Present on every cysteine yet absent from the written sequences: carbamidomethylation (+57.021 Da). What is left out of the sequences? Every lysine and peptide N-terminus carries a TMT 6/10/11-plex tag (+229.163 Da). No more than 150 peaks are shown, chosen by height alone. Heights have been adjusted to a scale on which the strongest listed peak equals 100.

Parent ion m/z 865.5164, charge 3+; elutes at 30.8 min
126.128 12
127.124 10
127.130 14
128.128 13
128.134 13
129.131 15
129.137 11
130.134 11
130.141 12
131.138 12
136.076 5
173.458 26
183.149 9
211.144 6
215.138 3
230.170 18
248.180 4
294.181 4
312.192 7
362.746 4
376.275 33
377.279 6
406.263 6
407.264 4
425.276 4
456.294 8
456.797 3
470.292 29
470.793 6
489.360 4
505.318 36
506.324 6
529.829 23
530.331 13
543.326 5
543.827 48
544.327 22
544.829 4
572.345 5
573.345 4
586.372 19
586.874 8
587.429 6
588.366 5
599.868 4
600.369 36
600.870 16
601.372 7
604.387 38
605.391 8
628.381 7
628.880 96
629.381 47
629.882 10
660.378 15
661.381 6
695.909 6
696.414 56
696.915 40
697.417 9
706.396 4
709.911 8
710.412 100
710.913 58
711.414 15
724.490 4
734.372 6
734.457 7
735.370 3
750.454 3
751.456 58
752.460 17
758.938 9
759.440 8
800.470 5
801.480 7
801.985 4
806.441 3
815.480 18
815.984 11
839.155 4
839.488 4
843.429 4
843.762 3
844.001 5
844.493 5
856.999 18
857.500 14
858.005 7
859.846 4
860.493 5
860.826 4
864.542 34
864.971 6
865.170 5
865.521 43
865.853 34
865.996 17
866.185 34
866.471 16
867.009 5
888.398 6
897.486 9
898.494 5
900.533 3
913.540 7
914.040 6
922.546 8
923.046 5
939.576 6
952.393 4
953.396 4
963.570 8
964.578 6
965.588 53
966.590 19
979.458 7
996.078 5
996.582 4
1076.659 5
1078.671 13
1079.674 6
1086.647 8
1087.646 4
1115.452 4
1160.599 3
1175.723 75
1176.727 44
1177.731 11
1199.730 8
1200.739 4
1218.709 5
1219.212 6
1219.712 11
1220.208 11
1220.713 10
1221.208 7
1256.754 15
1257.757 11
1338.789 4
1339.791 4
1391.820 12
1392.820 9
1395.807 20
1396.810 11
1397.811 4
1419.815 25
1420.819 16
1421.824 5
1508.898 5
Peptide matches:
* KHSQFIGYPITLFVEK (prob. 99%)
Chemical formula: C116[13C]12H199N24[15N]3O29; Intensity explained: 75%; Bond coverage: 14 of 15; Order not fixed by the main ion series: T11-L12
Peak annotations: 126.13 -> tag reporter, 127.12 -> tag reporter, 127.13 -> tag reporter, 128.13 -> tag reporter, 128.13 -> tag reporter, 129.13 -> tag reporter, 129.14 -> tag reporter, 130.13 -> tag reporter, 130.14 -> tag reporter, 131.14 -> tag reporter, 136.08 -> immonium Y, 183.15 -> int. PI-CO, 211.14 -> int. PI, 215.14 -> int. IT, 230.17 -> intact tag, 294.18 -> y3-NH3++, 312.19 -> int. PIT, 362.75 -> b2++, 376.28 -> y1, 377.28 -> y1 isotope, 406.26 -> b3++, 425.28 -> int. PITL, 470.29 -> b4++, 470.79 -> b4++ isotope, 505.32 -> y2, 506.32 -> y2 isotope, 543.83 -> b5++, 544.33 -> b5++ isotope, 544.83 -> b5++ 2nd isotope, 572.35 -> int. PITLF, 586.37 -> y3-H2O, 587.43 -> b1, 588.37 -> y8++, 600.37 -> b6++, 600.87 -> b6++ isotope, 601.37 -> b6++ 2nd isotope, 604.39 -> y3, 605.39 -> y3 isotope, 628.88 -> b7++, 629.38 -> b7++ isotope, 629.88 -> b7++ 2nd isotope, 710.41 -> b8++, 710.91 -> b8++ isotope, 711.41 -> b8++ 2nd isotope, 724.49 -> b2, 751.46 -> y4, 752.46 -> y4 isotope, 758.94 -> b9++, 759.44 -> b9++ isotope, 815.48 -> b10++, 815.98 -> b10++ isotope, 857.00 -> b11-H2O++, 857.50 -> b11-H2O++ isotope, 858.01 -> b11-H2O++ 2nd isotope, 859.85 -> precursor-NH3+++, 865.52 -> precursor+++, 865.85 -> precursor+++ isotope, 866.19 -> precursor+++ 2nd isotope, 913.54 -> b12-H2O++, 914.04 -> b12-H2O++ isotope, 922.55 -> b12++, 923.05 -> b12++ isotope, 939.58 -> b4, 965.59 -> y6, 966.59 -> y6 isotope, 996.08 -> b13++, 996.58 -> b13++ isotope, 1078.67 -> y7, 1079.67 -> y7 isotope, 1086.65 -> b5, 1087.65 -> b5 isotope, 1175.72 -> y8, 1176.73 -> y8 isotope, 1177.73 -> y8 2nd isotope, 1199.73 -> b6, 1200.74 -> b6 isotope, 1256.75 -> b7, 1257.76 -> b7 isotope, 1338.79 -> y9, 1339.79 -> y9 isotope, 1391.82 -> a8, 1392.82 -> a8 isotope, 1395.81 -> y10, 1396.81 -> y10 isotope, 1397.81 -> y10 2nd isotope, 1419.82 -> b8, 1420.82 -> b8 isotope, 1421.82 -> b8 2nd isotope, 1508.90 -> y11

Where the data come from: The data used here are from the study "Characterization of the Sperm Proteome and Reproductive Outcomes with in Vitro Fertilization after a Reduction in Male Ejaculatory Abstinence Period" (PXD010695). Material from Homo sapiens was analysed. Recorded for this sample: material: sperm from semen; clinical group: normal. Proteins were subjected to digestion with trypsin. The spectra come from Orbitrap Fusion, and fragmentation was by HCD.